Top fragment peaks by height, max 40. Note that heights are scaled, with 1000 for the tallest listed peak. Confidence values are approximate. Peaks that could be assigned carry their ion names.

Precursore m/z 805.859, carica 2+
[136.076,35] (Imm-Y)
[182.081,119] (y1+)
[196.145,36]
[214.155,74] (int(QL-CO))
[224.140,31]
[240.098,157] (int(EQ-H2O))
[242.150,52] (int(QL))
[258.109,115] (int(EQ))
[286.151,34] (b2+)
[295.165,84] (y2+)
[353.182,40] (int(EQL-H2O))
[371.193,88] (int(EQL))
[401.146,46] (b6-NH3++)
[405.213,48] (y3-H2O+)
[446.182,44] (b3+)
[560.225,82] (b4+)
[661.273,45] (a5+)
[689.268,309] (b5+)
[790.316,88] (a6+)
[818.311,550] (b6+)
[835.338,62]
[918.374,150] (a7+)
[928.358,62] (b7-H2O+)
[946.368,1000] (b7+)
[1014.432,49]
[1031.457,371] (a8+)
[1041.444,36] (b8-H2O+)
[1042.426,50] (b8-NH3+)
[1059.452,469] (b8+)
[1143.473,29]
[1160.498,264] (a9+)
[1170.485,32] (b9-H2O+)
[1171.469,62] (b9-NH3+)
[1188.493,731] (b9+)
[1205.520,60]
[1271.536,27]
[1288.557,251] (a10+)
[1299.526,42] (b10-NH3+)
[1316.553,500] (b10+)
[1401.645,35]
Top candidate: REC(cam)NEEQLEQIY [high]
Monoisotopic mass: 1609.7042 Da
Intensity explained: 95%
Bonds covered: 10 of 11
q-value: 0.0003
Protein's organism: Caenorhabditis elegans
Order taken from the database: R1-E2

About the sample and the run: Material from Caenorhabditis elegans was analysed. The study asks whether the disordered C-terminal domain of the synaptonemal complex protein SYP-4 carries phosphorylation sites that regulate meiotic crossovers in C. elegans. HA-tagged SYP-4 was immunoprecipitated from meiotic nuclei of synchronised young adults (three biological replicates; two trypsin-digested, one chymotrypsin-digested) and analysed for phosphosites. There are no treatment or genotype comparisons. Sample conditions: strain: syp-4::ha(ie29); gfp::cosa-1(meIs8); genotype: HA-tagged SYP-4, GFP-tagged COSA-1; material: meiotic nuclei from germline; time: young adult (48 hours after L1); medium: peptone-enriched nematode growth medium with E. coli OP50; treatment: bait: anti-HA antibody (SYP-4::HA); extract: anti-HA immunoprecipitation, in-gel digestion. The sample was digested using chymotrypsin.